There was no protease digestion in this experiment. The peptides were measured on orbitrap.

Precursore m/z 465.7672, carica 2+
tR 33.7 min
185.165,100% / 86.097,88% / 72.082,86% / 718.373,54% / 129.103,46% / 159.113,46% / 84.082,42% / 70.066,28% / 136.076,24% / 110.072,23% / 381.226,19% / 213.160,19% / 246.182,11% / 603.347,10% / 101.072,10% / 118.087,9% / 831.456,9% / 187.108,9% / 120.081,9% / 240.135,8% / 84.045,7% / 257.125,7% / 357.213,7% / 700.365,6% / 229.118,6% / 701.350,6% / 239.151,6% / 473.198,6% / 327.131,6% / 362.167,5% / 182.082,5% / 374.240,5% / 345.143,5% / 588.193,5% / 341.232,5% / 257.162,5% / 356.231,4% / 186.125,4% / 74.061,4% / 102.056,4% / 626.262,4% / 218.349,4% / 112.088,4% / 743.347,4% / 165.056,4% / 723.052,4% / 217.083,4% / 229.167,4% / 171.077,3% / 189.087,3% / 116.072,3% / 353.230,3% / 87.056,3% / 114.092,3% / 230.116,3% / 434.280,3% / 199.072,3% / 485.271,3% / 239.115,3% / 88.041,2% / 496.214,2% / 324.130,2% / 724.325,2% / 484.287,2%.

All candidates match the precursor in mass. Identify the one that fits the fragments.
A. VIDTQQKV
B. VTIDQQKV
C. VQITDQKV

A; VIDTQQKV.

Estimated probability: 99%
Fragment ions: 72.082 immonium V, 74.061 immonium T, 84.045 immonium Q-NH3, 84.082 immonium K-NH3, 86.097 immonium L/I, 88.041 immonium D, 101.072 immonium Q, 118.087 y1, 185.165 a2, 189.087 int. DT-CO, 199.072 int. DT-H2O, 213.160 b2, 217.083 int. DT, 229.118 int. ID, 229.167 int. QK-CO, 230.116 int. TQ, 246.182 y2, 257.125 int. QQ, 257.162 int. QK, 327.131 int. DTQ-H2O, 345.143 int. DTQ, 356.231 y3-H2O, 357.213 y3-NH3, 374.240 y3, 473.198 int. DTQQ, 484.287 y4-H2O, 485.271 y4-NH3, 603.347 y5, 700.365 y6-H2O, 701.350 y6-NH3, 718.373 y6, 831.456 y7